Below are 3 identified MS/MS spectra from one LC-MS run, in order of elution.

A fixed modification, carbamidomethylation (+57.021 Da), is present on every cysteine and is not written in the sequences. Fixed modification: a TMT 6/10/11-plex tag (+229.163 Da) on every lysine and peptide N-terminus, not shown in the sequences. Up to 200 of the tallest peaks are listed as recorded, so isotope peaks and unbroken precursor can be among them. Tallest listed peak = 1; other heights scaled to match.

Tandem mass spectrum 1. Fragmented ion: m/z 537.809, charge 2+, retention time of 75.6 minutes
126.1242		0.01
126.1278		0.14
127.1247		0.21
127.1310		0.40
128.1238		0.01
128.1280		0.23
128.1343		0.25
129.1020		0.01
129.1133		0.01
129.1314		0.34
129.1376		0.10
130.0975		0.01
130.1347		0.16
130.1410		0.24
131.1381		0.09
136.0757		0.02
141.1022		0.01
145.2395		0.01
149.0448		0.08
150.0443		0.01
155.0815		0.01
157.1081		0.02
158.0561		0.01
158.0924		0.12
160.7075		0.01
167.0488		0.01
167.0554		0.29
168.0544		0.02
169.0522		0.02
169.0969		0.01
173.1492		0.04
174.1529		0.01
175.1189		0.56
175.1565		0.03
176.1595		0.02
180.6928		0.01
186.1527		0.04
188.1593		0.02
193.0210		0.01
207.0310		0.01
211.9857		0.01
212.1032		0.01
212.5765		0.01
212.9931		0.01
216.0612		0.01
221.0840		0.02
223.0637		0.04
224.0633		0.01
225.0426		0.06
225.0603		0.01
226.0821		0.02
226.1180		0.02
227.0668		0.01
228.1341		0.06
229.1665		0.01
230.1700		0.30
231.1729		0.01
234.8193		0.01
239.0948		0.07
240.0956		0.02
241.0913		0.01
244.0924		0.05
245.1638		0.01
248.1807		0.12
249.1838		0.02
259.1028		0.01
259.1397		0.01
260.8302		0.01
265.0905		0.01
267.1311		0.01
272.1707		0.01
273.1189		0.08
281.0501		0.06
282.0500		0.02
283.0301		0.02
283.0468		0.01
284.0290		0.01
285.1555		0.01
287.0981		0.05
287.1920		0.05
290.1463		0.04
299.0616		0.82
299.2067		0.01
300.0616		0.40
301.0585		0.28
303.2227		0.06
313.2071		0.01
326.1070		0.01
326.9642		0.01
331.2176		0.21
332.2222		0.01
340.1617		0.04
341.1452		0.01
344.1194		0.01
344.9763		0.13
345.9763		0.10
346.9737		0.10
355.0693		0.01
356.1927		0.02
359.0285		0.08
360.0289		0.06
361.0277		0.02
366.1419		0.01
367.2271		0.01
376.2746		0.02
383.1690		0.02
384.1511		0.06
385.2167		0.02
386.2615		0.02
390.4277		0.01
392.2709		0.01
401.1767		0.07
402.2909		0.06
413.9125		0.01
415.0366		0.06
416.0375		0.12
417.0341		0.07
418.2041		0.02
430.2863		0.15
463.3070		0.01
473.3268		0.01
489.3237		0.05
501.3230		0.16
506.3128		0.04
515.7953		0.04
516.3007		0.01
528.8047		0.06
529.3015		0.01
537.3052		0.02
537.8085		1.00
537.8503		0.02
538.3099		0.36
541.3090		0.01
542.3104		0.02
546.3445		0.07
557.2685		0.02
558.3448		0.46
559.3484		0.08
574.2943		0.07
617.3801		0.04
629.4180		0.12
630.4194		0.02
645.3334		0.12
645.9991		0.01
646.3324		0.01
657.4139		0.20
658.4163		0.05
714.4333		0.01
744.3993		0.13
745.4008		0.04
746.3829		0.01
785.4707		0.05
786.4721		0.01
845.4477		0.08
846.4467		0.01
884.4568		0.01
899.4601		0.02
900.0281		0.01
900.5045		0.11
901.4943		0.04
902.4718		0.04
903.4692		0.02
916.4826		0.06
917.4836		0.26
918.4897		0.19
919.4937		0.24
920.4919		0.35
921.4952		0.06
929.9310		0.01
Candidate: TVAGVQDR
Confidence: high
Other candidates: n/a
Bond coverage: 7 of 7 | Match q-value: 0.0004 | From protein: Protein tweety homolog 3 (TTYH3, Q9C0H2)
Identified fragments:
175.1189 y(1)
290.1463 y(2)
418.2041 y(3)
259.1397 y(4)^2
574.2943 y(5)
645.3334 y(6)
744.3993 y(7)
331.2176 b(1)
430.2863 b(2)
501.3230 b(3)
558.3448 b(4)
657.4139 b(5)
785.4707 b(6)
900.5045 b(7)
157.1081 y(1)-H2O
158.0924 y(1)-NH3
273.1189 y(2)-NH3
401.1767 y(3)-NH3
557.2685 y(5)-NH3
303.2227 a(1)
402.2909 a(2)
473.3268 a(3)
629.4180 a(5)
528.8047 p-H2O^2
537.8085 p^2
228.1341 internal-VAG
285.1555 internal-GVQ
356.1927 internal-AGVQ
129.1133 imm(R)
230.1700 cleaved tag
126.1242 reporter
126.1278 reporter
127.1247 reporter
127.1310 reporter
128.1238 reporter
128.1280 reporter
128.1343 reporter
129.1314 reporter
129.1376 reporter
130.1347 reporter
130.1410 reporter
131.1381 reporter
231.1729 cleaved tag isotope
332.2222 b(1) isotope
529.3015 p-H2O^2 isotope
538.3099 p^2 isotope
559.3484 b(4) isotope
630.4194 a(5) isotope
646.3324 y(6) isotope
658.4163 b(5) isotope
745.4008 y(7) isotope
786.4721 b(6) isotope

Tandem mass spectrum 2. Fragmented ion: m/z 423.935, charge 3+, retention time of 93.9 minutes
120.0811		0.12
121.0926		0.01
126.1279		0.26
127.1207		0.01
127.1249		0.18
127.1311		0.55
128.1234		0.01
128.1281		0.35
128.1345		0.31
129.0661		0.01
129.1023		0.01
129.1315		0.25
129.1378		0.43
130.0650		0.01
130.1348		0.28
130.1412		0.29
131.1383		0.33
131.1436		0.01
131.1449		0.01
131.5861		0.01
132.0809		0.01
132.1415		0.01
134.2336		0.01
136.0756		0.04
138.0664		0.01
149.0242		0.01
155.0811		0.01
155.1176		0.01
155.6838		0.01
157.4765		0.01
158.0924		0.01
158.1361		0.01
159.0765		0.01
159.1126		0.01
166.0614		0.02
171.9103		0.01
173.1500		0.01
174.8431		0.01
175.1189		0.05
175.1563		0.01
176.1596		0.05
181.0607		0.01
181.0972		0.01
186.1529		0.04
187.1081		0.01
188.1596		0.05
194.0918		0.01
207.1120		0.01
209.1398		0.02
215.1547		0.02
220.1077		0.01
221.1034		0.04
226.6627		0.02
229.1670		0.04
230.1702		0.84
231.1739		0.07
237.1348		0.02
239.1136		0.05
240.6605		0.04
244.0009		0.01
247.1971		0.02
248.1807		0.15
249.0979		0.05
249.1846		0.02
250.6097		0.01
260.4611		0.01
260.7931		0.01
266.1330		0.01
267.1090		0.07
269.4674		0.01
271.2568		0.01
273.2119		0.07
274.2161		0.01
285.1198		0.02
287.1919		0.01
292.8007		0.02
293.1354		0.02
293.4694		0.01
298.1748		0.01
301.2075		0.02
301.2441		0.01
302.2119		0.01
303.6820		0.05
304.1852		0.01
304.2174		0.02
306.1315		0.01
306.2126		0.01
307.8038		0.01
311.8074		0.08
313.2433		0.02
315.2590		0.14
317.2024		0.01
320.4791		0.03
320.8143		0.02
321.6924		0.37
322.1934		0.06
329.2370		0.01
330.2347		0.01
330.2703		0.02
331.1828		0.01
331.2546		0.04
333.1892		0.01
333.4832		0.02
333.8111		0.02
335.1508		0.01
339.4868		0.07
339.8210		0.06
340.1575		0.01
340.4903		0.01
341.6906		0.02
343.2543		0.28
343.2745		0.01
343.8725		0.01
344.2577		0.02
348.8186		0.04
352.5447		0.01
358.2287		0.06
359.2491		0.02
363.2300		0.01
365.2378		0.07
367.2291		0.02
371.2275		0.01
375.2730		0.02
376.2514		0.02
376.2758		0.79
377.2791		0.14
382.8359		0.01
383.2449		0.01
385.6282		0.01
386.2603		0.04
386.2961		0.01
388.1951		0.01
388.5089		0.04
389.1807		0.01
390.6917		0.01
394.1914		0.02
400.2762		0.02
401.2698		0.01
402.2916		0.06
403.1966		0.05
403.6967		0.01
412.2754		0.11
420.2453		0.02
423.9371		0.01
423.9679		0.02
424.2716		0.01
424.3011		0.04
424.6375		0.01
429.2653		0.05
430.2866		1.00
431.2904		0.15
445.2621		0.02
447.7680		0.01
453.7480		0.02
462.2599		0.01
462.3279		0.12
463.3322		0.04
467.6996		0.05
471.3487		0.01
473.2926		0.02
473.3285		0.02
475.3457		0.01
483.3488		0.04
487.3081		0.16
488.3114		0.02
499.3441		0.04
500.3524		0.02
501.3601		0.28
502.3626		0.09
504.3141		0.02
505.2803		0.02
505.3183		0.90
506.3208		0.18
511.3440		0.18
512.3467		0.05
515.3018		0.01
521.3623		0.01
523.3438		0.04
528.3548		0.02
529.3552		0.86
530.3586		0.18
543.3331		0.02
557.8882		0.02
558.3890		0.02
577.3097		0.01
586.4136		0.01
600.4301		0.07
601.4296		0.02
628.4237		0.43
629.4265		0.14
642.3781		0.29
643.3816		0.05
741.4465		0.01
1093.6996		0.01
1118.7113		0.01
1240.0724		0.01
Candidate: LSVVHEK
Confidence: high
Other candidates: n/a
Bond coverage: 6 of 6 | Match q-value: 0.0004 | From protein: Calpastatin (CAST, P20810)
Identified fragments:
376.2758 y(1)
505.3183 y(2)
642.3781 y(3)
321.6924 y(3)^2
741.4465 y(4)
371.2275 y(4)^2
343.2543 b(1)
430.2866 b(2)
529.3552 b(3)
628.4237 b(4)
383.2449 b(5)^2
447.7680 b(6)^2
359.2491 y(1)-NH3
487.3081 y(2)-H2O
412.2754 b(2)-H2O
511.3440 b(3)-H2O
315.2590 a(1)
402.2916 a(2)
501.3601 a(3)
600.4301 a(4)
423.9371 p^3
159.1126 internal-SV-CO
187.1081 internal-SV
209.1398 internal-VH-CO
237.1348 internal-VH
239.1136 internal-HE-CO
249.0979 internal-HE-H2O
267.1090 internal-HE
230.1702 cleaved tag
126.1279 reporter
127.1207 reporter
127.1249 reporter
127.1311 reporter
128.1234 reporter
128.1281 reporter
128.1345 reporter
129.1315 reporter
129.1378 reporter
130.1348 reporter
130.1412 reporter
131.1383 reporter
131.1436 reporter
131.1449 reporter
231.1739 cleaved tag isotope
322.1934 y(3)^2 isotope
344.2577 b(1) isotope
377.2791 y(1) isotope
424.2716 p^3 isotope
431.2904 b(2) isotope
488.3114 y(2)-H2O isotope
502.3626 a(3) isotope
506.3208 y(2) isotope
512.3467 b(3)-H2O isotope
530.3586 b(3) isotope
601.4296 a(4) isotope
629.4265 b(4) isotope
643.3816 y(3) isotope

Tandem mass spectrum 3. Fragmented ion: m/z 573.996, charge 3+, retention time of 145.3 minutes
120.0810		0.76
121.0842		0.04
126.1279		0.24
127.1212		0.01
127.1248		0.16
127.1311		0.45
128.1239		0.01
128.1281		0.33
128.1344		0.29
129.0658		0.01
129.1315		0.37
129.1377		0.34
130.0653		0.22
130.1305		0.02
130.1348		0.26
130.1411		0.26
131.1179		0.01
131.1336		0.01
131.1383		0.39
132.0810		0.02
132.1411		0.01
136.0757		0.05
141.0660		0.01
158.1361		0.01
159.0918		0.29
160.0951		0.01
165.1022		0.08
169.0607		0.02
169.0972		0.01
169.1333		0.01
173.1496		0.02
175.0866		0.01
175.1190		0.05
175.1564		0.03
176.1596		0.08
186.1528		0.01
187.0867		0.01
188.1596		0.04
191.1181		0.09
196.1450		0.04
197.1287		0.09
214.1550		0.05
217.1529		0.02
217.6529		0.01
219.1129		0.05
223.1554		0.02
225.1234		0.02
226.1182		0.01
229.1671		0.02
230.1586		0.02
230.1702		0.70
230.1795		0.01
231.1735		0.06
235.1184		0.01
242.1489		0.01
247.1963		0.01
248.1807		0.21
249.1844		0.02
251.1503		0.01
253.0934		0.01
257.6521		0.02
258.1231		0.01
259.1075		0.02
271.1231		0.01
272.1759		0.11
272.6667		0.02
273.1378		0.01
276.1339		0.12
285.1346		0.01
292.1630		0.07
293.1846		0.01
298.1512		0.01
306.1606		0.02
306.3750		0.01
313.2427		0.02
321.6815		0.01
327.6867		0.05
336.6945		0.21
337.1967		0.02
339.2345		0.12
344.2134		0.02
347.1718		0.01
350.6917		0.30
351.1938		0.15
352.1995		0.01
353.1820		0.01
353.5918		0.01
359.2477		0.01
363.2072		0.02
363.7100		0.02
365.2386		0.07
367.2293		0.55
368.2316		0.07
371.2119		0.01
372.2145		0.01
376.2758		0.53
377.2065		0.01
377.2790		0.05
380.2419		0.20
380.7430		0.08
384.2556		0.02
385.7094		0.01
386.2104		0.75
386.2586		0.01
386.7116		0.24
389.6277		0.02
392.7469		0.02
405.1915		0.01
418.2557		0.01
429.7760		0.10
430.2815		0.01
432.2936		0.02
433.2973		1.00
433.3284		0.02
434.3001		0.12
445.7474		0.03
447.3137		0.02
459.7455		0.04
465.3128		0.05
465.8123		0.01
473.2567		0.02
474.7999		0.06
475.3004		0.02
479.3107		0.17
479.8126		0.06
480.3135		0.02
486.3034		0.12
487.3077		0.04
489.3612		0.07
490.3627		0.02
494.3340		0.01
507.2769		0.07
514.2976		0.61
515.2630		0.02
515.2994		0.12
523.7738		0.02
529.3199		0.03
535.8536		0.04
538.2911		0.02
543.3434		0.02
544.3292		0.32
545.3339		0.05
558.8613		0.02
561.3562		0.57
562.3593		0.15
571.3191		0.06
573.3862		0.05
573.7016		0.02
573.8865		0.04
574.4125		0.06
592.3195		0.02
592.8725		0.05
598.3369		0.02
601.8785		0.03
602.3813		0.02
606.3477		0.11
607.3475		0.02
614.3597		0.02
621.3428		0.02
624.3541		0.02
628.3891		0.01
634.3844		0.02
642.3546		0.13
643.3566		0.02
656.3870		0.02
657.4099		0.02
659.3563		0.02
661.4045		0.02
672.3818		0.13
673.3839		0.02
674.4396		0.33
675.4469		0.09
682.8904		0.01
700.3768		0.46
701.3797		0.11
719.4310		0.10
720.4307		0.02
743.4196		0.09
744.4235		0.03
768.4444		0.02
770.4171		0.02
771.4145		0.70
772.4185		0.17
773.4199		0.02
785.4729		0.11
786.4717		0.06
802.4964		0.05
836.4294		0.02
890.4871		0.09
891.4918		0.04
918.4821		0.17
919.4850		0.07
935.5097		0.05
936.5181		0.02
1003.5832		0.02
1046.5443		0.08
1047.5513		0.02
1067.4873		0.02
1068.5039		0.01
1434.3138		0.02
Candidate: HFWAFQLQGK
Confidence: high
Other candidates: n/a
Bond coverage: 9 of 9 | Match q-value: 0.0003 | From protein: 5-phosphohydroxy-L-lysine phospho-lyase (PHYKPL, Q8IUZ5)
Identified fragments:
376.2758 y(1)
433.2973 y(2)
217.1529 y(2)^2
561.3562 y(3)
674.4396 y(4)
802.4964 y(5)
367.2293 b(1)
514.2976 b(2)
257.6521 b(2)^2
700.3768 b(3)
350.6917 b(3)^2
771.4145 b(4)
386.2104 b(4)^2
918.4821 b(5)
459.7455 b(5)^2
1046.5443 b(6)
523.7738 b(6)^2
359.2477 y(1)-NH3
543.3434 y(3)-H2O
544.3292 y(3)-NH3
272.6667 y(3)-NH3^2
657.4099 y(4)-NH3
785.4729 y(5)-NH3
1003.5832 y(7)-NH3
377.2065 b(4)-H2O^2
515.2630 b(6)-NH3^2
339.2345 a(1)
486.3034 a(2)
672.3818 a(3)
743.4196 a(4)
890.4871 a(5)
191.1181 internal-AF-CO
214.1550 internal-QL-CO
219.1129 internal-AF
242.1489 internal-QL
258.1231 internal-WA
276.1339 internal-FQ
347.1718 internal-AFQ
405.1915 internal-FWA
120.0810 imm(F)
159.0918 imm(W)
230.1702 cleaved tag
126.1279 reporter
127.1212 reporter
127.1248 reporter
127.1311 reporter
128.1239 reporter
128.1281 reporter
128.1344 reporter
129.1315 reporter
129.1377 reporter
130.1305 reporter
130.1348 reporter
130.1411 reporter
131.1336 reporter
131.1383 reporter
121.0842 imm(F) isotope
132.1411 reporter isotope
160.0951 imm(W) isotope
231.1735 cleaved tag isotope
351.1938 b(3)^2 isotope
368.2316 b(1) isotope
377.2790 y(1) isotope
386.7116 b(4)^2 isotope
434.3001 y(2) isotope
487.3077 a(2) isotope
515.2994 b(2) isotope
545.3339 y(3)-NH3 isotope
562.3593 y(3) isotope
673.3839 a(3) isotope
675.4469 y(4) isotope
701.3797 b(3) isotope
744.4235 a(4) isotope
772.4185 b(4) isotope
773.4199 b(4) 2nd isotope
786.4717 y(5)-NH3 isotope
891.4918 a(5) isotope
919.4850 b(5) isotope
1047.5513 b(6) isotope

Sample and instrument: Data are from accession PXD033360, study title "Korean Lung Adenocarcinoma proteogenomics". The biological material was derived from Homo sapiens. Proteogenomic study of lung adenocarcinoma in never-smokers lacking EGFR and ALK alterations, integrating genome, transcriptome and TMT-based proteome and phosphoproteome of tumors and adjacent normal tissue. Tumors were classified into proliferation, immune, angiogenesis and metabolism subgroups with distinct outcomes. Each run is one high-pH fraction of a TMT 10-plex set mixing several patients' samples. The sample: material: lung tissue; clinical group: never-smoker lung adenocarcinoma without EGFR or ALK alteration; extract: tryptic peptides, high-pH reversed-phase fraction, global proteome; fraction: 5. Peptides were produced with trypsin as the protease. The instrument in this experiment was Q Exactive; ions were fragmented by HCD.